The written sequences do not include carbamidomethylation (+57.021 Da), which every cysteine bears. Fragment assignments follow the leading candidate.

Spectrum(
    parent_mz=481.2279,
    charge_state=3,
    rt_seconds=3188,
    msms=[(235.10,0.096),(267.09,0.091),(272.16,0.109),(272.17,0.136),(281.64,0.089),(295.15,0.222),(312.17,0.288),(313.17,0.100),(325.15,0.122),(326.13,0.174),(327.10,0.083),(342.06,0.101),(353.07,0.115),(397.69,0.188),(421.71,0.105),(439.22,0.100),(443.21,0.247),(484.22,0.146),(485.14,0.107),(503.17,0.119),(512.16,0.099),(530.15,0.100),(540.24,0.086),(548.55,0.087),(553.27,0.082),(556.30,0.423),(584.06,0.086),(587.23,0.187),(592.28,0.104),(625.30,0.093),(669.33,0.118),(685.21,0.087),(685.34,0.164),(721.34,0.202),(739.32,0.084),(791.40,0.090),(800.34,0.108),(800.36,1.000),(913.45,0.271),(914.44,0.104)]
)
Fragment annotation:
| m/z | ion |
|---|---|
| 312.17 | y2 |
| 443.21 | y3 |
| 556.30 | y4 |
| 685.34 | y5 |
| 800.36 | y6 |
| 913.45 | y7 |
| 295.15 | y2-NH3 |
| 272.17 | a2 |
| 721.34 | parent 2+ |
Peptide call: WLNDLDELMHR - firm, 99%
Modifications: none; Monoisotopic mass: 1440.6820 Da; Bonds covered: 6 of 10; Observed mass: 1440.662 Da; Order not shown by the fragments: W1-D4, H10-R11

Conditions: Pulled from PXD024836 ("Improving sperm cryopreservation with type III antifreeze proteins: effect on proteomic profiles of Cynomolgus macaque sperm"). Experimental condition: organism: Macaca fascicularis; material: sperm. Digestion enzyme: trypsin. The peptides were measured on timsTOF Pro.